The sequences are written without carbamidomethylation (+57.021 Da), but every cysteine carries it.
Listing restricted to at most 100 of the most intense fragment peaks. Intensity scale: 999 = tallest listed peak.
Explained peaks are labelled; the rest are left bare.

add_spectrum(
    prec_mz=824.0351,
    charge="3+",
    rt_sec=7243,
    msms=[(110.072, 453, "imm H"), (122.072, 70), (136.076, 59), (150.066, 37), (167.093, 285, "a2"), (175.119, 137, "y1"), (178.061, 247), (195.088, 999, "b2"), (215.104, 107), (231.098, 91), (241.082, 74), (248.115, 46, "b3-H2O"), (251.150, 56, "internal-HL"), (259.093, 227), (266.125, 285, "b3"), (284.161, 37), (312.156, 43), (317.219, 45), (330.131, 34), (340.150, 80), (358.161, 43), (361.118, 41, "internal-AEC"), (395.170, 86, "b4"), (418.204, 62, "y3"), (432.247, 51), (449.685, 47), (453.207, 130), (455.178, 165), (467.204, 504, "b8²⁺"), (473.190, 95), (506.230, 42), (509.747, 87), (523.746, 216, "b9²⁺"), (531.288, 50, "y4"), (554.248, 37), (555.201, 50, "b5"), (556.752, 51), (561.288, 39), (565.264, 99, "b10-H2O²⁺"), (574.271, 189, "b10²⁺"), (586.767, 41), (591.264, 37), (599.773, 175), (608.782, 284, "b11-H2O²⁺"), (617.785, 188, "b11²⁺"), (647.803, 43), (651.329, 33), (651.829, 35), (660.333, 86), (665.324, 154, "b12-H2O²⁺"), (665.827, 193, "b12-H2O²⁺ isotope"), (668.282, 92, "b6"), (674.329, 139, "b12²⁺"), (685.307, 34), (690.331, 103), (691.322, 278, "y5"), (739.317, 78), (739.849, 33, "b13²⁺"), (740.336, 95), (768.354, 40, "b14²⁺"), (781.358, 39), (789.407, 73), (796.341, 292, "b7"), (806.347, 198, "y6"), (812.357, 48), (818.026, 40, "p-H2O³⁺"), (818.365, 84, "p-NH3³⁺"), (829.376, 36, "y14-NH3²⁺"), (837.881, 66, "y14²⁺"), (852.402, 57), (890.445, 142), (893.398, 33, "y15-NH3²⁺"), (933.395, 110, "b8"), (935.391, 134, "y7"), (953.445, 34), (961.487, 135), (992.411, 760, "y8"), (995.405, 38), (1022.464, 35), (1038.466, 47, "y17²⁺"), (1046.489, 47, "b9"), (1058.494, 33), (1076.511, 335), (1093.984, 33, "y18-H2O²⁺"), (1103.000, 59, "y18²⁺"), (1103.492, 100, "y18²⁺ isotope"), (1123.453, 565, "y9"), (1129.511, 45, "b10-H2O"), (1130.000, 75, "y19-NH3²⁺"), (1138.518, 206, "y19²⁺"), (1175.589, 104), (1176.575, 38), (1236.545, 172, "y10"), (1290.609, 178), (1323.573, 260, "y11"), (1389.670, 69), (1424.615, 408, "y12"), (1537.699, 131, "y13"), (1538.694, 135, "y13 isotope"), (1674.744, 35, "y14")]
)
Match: GHAECLQHLTSLMGEDCLNER
Assignment confidence: 99%
PTMs: only the fixed ones; Error: -0.0 ppm; Intensity explained: 69%; Measured neutral mass: 2469.083 Da

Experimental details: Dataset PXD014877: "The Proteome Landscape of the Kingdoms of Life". Recorded for this sample: organism: Gallus gallus; fraction: high-pH fraction 7. enzyme=trypsin. MS/MS on Q Exactive, fragmentation by HCD.